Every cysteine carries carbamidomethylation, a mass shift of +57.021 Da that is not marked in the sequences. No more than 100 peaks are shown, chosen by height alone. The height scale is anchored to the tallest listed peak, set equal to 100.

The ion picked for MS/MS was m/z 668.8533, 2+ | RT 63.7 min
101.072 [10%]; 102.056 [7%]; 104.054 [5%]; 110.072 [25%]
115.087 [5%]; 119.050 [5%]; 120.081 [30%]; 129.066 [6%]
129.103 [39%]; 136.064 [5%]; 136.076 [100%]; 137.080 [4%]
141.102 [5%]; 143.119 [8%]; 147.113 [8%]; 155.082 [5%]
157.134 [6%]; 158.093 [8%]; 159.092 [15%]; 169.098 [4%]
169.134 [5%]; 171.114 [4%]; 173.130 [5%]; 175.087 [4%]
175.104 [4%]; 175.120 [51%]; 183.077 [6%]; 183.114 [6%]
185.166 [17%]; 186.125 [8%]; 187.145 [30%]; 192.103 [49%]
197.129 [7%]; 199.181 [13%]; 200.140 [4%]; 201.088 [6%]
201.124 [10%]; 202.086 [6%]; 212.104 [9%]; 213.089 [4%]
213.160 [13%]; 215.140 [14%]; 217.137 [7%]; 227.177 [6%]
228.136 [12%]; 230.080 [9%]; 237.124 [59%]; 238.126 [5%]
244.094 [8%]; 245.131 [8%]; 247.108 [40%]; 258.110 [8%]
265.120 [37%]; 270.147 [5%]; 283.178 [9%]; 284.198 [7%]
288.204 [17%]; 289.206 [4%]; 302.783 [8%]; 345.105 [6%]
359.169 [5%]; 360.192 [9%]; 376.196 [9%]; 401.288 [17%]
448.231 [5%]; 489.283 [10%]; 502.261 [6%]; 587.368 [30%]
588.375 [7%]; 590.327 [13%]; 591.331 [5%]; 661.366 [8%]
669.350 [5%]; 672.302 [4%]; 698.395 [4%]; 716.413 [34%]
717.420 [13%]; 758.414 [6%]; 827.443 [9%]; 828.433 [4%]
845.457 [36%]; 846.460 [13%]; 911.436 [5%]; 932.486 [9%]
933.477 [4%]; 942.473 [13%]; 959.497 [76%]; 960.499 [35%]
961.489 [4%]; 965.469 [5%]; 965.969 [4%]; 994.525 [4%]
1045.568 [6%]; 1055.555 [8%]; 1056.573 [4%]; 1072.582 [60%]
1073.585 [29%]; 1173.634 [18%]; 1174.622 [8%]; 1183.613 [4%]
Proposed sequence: YTLNEEWLLR
Match probability: 99%
Elemental formula: C62H93N15O18
Calculated monoisotopic mass: 1335.6823 Da
Matched intensity: 62%
Cleavages seen: 9 of 9
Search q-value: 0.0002
Measured neutral mass: 1335.692 Da
Residues whose order the peaks leave open: none
What each peak is: 102.056 E immonium, 136.076 Y immonium, 137.080 Y immonium isotope, 158.093 y1-NH3, 159.092 W immonium, 175.120 y1, 187.145 internal TL-CO, 197.129 internal TL-H2O, 199.181 internal LL-CO, 200.140 internal LN-CO, 215.140 internal TL, 227.177 internal LL, 228.136 internal LN, 237.124 a2, 238.126 a2 isotope, 244.094 internal NE, 247.108 b2-H2O, 265.120 b2, 288.204 y2, 289.206 y2 isotope, 360.192 b3-H2O, 401.288 y3, 587.368 y4, 588.375 y4 isotope, 698.395 y5-H2O, 716.413 y5, 717.420 y5 isotope, 827.443 y6-H2O, 828.433 y6-NH3, 845.457 y6, 846.460 y6 isotope, 942.473 y7-NH3, 959.497 y7, 960.499 y7 isotope, 1055.555 y8-NH3, 1072.582 y8, 1073.585 y8 isotope, 1173.634 y9

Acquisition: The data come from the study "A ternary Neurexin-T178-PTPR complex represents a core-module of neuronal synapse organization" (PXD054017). The study's record names Mus musculus and Rattus norvegicus. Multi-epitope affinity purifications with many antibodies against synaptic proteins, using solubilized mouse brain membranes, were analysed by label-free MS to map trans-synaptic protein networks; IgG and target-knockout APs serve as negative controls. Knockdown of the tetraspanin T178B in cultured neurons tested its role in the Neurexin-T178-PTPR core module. Digestion protease: trypsin. Fragmented by HCD.